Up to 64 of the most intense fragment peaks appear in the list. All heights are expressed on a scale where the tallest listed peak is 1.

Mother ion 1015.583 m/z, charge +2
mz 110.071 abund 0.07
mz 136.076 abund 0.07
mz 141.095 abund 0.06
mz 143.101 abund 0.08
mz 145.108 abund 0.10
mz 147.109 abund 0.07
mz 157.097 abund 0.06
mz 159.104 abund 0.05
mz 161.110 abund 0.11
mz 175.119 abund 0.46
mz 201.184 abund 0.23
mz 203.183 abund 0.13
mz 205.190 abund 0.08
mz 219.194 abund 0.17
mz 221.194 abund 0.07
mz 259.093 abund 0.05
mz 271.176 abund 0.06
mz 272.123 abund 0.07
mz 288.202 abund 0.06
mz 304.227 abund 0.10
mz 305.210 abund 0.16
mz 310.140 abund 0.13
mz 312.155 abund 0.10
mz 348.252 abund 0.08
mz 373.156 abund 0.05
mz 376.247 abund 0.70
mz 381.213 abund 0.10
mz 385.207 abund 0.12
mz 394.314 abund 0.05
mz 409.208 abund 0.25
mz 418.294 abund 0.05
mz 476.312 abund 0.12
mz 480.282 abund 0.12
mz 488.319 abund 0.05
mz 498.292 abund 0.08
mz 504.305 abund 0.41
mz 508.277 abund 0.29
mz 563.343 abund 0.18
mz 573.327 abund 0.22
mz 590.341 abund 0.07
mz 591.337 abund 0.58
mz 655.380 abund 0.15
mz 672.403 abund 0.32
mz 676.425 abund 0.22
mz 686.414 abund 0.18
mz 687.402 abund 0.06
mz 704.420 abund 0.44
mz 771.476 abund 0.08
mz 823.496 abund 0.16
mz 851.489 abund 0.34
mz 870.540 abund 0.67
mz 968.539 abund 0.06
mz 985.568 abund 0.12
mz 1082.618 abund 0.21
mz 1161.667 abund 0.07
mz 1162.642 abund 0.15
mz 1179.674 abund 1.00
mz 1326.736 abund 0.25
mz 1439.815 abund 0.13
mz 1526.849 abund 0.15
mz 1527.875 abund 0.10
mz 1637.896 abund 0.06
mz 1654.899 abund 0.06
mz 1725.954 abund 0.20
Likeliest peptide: (+304.21)-AQSLFPPDVVPSSLLR 99%
Theoretical neutral mass: 2029.1515 Da
Intensity explained: 82%
Backbone bonds with an ion: 13 of 15
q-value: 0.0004
Source protein: Plastid lipid-associated protein/fibrillin conserved domain-containing protein (PHATR_43886, B5Y4N5)
Residues: 165-180
Taxon: Phaeodactylum tricornutum
Order taken from the database: P11-S12, S13-L14
Fragment assignments: 175.119 = y1; 271.176 = y2-17; 272.123 = PSS internal; 288.202 = y2; 305.210 = whole tag; 310.140 = PPD internal; 312.155 = PDV internal; 348.252 = a1; 376.247 = b1; 385.207 = PSSL internal; 409.208 = PPDV internal; 476.312 = a2; 488.319 = y4; 498.292 = PSSLL internal; 504.305 = b2; 508.277 = PPDVV internal; 563.343 = a3; 573.327 = b3-18; 590.341 = y11(2+); 591.337 = b3; 655.380 = y6-17; 672.403 = y6; 676.425 = a4; 686.414 = b4-18; 687.402 = b4-17; 704.420 = b4; 771.476 = y7; 823.496 = a5; 851.489 = b5; 870.540 = y8; 968.539 = y9-17; 985.568 = y9; 1082.618 = y10; 1161.667 = y11-18; 1162.642 = y11-17; 1179.674 = y11; 1326.736 = y12; 1439.815 = y13; 1526.849 = y14; 1637.896 = y15-17; 1654.899 = y15; 1725.954 = b14-17

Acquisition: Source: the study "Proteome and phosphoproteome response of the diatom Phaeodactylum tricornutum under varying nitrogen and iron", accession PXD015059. Source species: Phaeodactylum tricornutum. The sample: material: cells. The proteins underwent trypsin digestion. Analysis was carried out on LTQ Orbitrap Velos.